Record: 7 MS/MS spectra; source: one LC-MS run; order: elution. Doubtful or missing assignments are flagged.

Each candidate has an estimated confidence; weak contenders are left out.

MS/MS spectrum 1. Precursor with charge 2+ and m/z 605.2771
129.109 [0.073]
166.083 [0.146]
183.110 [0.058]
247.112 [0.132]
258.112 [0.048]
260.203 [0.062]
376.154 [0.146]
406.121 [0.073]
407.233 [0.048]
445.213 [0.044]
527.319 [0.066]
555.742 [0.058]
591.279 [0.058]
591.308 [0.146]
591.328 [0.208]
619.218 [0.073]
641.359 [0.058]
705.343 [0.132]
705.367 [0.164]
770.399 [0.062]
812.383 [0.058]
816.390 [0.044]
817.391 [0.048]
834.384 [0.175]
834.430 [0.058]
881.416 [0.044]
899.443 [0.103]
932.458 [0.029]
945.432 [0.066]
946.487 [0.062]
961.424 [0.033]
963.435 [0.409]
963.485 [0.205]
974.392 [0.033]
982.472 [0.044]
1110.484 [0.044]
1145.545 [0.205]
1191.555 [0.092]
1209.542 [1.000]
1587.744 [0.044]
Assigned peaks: none made
Best hit: unassigned
Measured neutral mass: 1208.540 Da

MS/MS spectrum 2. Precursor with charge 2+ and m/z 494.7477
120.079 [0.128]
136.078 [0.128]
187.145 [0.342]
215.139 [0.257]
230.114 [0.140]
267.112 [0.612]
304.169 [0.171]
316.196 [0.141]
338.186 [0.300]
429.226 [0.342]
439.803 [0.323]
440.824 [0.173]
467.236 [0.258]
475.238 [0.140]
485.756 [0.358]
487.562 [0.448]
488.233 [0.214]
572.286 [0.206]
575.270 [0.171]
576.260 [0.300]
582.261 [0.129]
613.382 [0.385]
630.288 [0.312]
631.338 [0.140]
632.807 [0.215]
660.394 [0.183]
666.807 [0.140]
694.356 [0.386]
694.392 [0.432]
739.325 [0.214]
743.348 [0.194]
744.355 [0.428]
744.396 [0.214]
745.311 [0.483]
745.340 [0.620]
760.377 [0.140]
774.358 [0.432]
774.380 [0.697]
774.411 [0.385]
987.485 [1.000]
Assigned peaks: none made
Best hit: no reliable match
Measured neutral mass: 987.481 Da

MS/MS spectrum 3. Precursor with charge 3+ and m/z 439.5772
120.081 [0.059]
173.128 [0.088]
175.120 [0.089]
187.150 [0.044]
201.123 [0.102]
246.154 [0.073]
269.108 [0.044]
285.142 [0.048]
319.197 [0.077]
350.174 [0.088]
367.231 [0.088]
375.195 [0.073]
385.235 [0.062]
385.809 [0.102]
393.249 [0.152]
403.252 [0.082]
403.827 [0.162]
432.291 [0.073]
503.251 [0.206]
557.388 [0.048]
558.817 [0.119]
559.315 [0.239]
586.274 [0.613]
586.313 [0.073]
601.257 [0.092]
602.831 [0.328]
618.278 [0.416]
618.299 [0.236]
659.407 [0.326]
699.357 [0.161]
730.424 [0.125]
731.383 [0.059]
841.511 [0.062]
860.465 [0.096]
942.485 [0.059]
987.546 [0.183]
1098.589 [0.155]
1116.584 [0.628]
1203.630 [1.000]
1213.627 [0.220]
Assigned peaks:
a2 173.13
y1 175.12
b2 201.12
y6++ 393.25
y4 557.39
y8 987.55
y9-H2O 1098.59
y9 1116.58
y10 1203.63
Best hit: LSESDVELIRR
Confidence: 80%
Next best: none of these (20%)
Measured neutral mass: 1315.710 Da

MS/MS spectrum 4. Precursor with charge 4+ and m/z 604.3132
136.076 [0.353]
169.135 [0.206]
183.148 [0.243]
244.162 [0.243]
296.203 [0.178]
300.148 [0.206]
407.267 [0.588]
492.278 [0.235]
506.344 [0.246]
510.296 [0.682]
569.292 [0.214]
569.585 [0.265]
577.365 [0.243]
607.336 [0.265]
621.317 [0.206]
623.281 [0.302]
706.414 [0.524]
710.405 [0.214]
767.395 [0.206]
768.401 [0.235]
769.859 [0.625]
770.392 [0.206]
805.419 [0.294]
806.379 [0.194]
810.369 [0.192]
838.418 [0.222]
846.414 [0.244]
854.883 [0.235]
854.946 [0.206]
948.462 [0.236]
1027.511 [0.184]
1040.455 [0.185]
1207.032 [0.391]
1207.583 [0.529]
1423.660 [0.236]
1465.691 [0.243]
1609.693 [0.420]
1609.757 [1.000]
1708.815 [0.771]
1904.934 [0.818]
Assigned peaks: none made
Best hit: not identified
Measured neutral mass: 2413.224 Da

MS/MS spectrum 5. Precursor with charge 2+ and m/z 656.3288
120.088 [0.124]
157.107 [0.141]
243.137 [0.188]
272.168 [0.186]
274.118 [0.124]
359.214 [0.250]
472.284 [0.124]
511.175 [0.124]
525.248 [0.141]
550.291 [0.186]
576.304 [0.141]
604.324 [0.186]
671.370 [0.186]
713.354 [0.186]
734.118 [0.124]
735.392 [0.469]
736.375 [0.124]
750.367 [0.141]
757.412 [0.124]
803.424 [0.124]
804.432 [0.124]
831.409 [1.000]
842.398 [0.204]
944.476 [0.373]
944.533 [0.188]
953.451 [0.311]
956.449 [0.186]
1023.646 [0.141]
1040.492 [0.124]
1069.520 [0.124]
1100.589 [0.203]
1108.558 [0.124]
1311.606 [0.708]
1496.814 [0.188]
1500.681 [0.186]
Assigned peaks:
y1-H2O 157.11
b2 243.14
y4 550.29
y5 713.35
y6 842.40
y7 956.45
y8 1069.52
Best hit: EIINEYVFER
Confidence: 85%
Next best: none of these (15%)
Mods: none | Explained intensity: 16% | Source protein: Translocon-associated protein subunit beta (D915_010748, A0A4E0RVI3) | Organism: Fasciola hepatica | Measured neutral mass: 1310.643 Da | Residues the ladder does not order: E1-I2, V7-R10

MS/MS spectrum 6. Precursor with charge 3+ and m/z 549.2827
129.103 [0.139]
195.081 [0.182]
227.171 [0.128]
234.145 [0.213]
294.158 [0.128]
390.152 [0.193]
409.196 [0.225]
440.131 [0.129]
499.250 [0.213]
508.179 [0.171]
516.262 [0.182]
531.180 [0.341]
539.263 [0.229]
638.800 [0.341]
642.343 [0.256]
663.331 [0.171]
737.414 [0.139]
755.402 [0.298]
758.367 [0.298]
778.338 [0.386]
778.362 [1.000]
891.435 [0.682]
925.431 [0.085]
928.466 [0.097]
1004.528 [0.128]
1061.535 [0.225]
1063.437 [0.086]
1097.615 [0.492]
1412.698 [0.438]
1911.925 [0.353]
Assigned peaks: none made
Best hit: no confident match
Measured neutral mass: 1644.826 Da

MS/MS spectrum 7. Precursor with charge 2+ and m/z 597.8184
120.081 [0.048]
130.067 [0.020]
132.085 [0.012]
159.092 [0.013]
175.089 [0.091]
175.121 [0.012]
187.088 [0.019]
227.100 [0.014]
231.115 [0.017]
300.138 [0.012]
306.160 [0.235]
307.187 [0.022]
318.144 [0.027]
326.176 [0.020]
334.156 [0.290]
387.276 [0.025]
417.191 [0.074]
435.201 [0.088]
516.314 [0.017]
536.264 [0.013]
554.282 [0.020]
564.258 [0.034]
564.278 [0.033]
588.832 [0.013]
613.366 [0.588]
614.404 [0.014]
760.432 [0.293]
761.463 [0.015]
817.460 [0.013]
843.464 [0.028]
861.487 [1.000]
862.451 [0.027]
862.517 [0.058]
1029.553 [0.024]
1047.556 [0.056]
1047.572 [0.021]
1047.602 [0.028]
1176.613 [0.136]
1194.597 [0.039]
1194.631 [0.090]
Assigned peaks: none made
Best hit: unidentified
Measured neutral mass: 1193.622 Da

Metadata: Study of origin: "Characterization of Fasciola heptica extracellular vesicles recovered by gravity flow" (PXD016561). Sample species: Fasciola hepatica. Recorded for this sample: material: extracellular vesicles from excretory-secretory products; time: adult stage, 5 h culture; extract: gravity flow dialysis isolation. Enzyme: trypsin.